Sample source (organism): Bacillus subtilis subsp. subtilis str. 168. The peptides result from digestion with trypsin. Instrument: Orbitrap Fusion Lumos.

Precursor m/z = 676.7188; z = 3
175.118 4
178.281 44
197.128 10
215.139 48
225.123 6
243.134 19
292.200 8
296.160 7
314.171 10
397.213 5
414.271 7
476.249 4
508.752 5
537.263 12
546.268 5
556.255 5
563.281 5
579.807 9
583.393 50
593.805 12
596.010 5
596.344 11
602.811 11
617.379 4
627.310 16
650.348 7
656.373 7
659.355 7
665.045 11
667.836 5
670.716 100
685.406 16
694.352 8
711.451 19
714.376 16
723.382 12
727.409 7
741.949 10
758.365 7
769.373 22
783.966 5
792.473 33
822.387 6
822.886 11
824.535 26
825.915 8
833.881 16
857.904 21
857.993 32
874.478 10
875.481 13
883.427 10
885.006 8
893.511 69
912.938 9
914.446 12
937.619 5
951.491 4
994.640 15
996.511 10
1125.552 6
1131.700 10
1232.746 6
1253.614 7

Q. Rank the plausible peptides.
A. ELAMTIHTHGIIQPIVVR, confident

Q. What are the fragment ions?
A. 670.72 (precursor-H2O^3+) | 893.51 (y16^2+) | 583.39 (y5) | 215.14 (a2) | 792.47 (y14^2+) | 857.99 (y15^2+) | 824.54 (y7) | 711.45 (y6) | 243.13 (b2) | 685.41 (y12^2+) | 714.38 (b13-H2O^2+) | 994.64 (y9) | 723.38 (b13^2+) | 537.26 (b10-H2O^2+) | 593.81 (b11-H2O^2+) | 602.81 (b11^2+) | 314.17 (b3) | 1131.70 (y10) | 741.95 (y13^2+) | 292.20 (y5^2+) | 885.01 (y16-NH3^2+) | 296.16 (b3-H2O) | 650.35 (b12-H2O^2+) | 225.12 (b2-H2O) | 1232.75 (y11) | 783.97 (y14-NH3^2+) | 508.75 (b9-H2O^2+) | 596.01 (y16^3+) | 937.62 (y8) | 175.12 (y1)